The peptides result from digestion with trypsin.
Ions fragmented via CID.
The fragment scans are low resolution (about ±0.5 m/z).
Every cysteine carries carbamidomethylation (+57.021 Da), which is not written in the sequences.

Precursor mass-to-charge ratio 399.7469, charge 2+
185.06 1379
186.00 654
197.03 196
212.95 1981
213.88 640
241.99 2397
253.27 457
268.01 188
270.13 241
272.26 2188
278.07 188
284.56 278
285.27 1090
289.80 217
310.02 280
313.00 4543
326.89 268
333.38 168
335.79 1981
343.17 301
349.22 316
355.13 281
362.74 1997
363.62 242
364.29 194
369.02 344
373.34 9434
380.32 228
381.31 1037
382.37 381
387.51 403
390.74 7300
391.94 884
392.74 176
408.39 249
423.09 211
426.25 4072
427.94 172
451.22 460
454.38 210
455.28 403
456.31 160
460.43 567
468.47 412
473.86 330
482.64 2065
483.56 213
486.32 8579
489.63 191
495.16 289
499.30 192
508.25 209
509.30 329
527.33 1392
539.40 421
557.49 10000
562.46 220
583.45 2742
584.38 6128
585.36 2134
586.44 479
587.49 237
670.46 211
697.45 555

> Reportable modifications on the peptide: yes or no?
No, nothing to report.

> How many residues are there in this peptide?
Number of residues: 8.

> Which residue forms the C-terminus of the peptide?
R (arginine).

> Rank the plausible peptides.
AGIALTPR, very high

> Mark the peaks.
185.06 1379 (n/a)
186.00 654 (n/a)
197.03 196 (n/a)
212.95 1981 (n/a)
213.88 640 (n/a)
241.99 2397 (b3)
253.27 457 (n/a)
268.01 188 (n/a)
270.13 241 (n/a)
272.26 2188 (y2)
278.07 188 (n/a)
284.56 278 (n/a)
285.27 1090 (a4)
289.80 217 (n/a)
310.02 280 (n/a)
313.00 4543 (b4)
326.89 268 (n/a)
333.38 168 (n/a)
335.79 1981 (y6++)
343.17 301 (n/a)
349.22 316 (n/a)
355.13 281 (n/a)
362.74 1997 (n/a)
363.62 242 (n/a)
364.29 194 (n/a)
369.02 344 (n/a)
373.34 9434 (y3)
380.32 228 (n/a)
381.31 1037 (n/a)
382.37 381 (n/a)
387.51 403 (n/a)
390.74 7300 (prec-H2O++)
391.94 884 (n/a)
392.74 176 (n/a)
408.39 249 (b5-H2O)
423.09 211 (n/a)
426.25 4072 (b5)
427.94 172 (n/a)
451.22 460 (n/a)
454.38 210 (n/a)
455.28 403 (n/a)
456.31 160 (n/a)
460.43 567 (n/a)
468.47 412 (n/a)
473.86 330 (n/a)
482.64 2065 (n/a)
483.56 213 (n/a)
486.32 8579 (y4)
489.63 191 (n/a)
495.16 289 (n/a)
499.30 192 (n/a)
508.25 209 (n/a)
509.30 329 (b6-H2O)
527.33 1392 (b6)
539.40 421 (y5-H2O)
557.49 10000 (y5)
562.46 220 (n/a)
583.45 2742 (n/a)
584.38 6128 (n/a)
585.36 2134 (n/a)
586.44 479 (n/a)
587.49 237 (n/a)
670.46 211 (y6)
697.45 555 (n/a)

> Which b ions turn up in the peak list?
b3, b4, b5 and b6.

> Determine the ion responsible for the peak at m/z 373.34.
That peak, m/z 373.34, is y3: the last 3 residues (TPR), charge 1+.